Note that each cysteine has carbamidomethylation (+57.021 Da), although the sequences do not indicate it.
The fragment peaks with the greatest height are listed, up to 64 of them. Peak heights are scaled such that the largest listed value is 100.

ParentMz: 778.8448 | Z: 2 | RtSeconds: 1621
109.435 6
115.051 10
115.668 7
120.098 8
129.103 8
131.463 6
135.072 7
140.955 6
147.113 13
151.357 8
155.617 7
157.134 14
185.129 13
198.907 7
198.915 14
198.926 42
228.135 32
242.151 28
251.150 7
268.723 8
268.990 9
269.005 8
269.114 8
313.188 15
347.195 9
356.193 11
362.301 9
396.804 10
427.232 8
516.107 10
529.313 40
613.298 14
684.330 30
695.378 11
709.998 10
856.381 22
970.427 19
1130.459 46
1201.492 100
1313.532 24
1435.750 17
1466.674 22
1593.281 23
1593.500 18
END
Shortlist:
1. (+43.01)-ALQACNGDAHEAEK, likely
Fragment matches: 115.051: b1; 129.103: y1-18; 147.113: y1; 228.135: b2; 242.151: LQ internal; 313.188: LQA internal; 347.195: y3; 356.193: b3; 427.232: b4; 613.298: y5; 684.330: y6; 856.381: y8; 970.427: y9; 1130.459: y10; 1201.492: y11

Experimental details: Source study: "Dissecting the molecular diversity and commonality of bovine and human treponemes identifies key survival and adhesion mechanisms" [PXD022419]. Proteolytic enzyme: trypsin. Note that the instrument was Q Exactive.